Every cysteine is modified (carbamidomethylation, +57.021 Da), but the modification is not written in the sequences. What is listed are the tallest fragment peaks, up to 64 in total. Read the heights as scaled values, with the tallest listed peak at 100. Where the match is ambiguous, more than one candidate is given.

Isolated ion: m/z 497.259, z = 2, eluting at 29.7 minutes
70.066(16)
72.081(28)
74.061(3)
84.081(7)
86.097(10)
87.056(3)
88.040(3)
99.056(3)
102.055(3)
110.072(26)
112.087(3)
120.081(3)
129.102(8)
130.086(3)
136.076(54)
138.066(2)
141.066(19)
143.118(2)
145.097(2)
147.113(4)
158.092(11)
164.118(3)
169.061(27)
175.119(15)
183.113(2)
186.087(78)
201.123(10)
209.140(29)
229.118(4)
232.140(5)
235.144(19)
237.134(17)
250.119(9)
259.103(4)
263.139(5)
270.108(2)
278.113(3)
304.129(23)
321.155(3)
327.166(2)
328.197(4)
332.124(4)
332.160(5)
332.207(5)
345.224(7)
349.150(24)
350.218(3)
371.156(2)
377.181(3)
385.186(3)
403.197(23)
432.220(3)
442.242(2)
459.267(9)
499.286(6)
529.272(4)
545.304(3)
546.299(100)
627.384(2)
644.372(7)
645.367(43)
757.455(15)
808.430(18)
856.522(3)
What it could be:
- ANYVSNGLR (almost certain)
Modified residues: none; Share of listed intensity explained: 64%; Backbone bonds with an ion: 6 of 8; Organism: Dicentrarchus labrax; Neutral mass: 992.503 Da
Peak annotations: 175.12 y1, 345.22 y3, 459.27 y4, 546.30 y5, 645.37 y6, 808.43 y7, 186.09 b2, 349.15 b3, 328.20 y3-NH3, 442.24 y4-NH3, 529.27 y5-NH3, 169.06 b2-NH3, 332.12 b3-NH3, 158.09 a2, 321.16 a3, 235.14 int YV-CO, 250.12 int NY-CO, 259.10 int SNG, 263.14 int YV, 278.11 int NY, 377.18 int NYV, 72.08 immonium V, 86.10 immonium L/I, 87.06 immonium N, 112.09 immonium R-NH3, 136.08 immonium Y
Likely interfering peptide: HVIVLAEGR, 2+, precursor 497.30. Ions: 232.14 y2, 237.13 b2, 350.22 b3, 432.22 y4, 545.30 y5, 644.37 y6, 757.46 y7, 856.52 y8

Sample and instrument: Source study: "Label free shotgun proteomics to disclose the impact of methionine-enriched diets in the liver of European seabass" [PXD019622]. In terms of species, the sample is from Dicentrarchus labrax. Conditions of this sample: material: liver; time: 85 days of feeding. Protein digestion was performed with trypsin. MS instrument: Q Exactive.